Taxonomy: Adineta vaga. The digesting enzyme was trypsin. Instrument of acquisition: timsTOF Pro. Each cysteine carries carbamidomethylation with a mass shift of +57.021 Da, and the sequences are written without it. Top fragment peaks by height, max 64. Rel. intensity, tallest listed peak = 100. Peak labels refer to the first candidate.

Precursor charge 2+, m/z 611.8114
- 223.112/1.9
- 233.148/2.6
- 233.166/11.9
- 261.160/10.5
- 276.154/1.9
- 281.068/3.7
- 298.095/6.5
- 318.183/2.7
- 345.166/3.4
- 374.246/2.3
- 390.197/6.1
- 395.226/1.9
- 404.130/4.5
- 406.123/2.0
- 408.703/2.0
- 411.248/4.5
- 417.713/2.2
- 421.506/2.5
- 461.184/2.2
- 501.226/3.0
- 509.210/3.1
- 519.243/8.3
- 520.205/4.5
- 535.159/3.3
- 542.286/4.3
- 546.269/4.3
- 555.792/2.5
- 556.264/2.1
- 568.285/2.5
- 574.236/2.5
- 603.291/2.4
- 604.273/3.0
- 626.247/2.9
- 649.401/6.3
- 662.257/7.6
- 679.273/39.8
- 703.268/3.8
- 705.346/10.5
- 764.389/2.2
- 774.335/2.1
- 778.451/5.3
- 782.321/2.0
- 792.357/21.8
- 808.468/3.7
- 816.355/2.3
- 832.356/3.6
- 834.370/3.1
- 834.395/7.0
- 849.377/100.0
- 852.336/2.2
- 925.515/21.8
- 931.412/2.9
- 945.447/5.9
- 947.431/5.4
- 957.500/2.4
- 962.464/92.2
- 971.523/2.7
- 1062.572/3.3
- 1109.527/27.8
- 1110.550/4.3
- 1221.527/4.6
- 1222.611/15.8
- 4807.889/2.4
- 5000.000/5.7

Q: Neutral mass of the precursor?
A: Multiplying (m/z − 1.00728) by 2 gives a neutral mass of 1221.608 Da.

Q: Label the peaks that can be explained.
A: 233.166 [a2]; 261.160 [b2]; 276.154 [y2]; 318.183 [int. FLG]; 374.246 [b3]; 390.197 [y3]; 501.226 [y4-H2O]; 519.243 [y4]; 546.269 [y9-H2O++]; 603.291 [precursor-NH3++]; 662.257 [y5-NH3]; 679.273 [y5]; 774.335 [y6-H2O]; 792.357 [y6]; 832.356 [y7-NH3]; 849.377 [y7]; 945.447 [y8-NH3]; 962.464 [y8]; 1109.527 [y9]; 1222.611 [precursor]

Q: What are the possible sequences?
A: {"IFLGLCENEK": 0.99}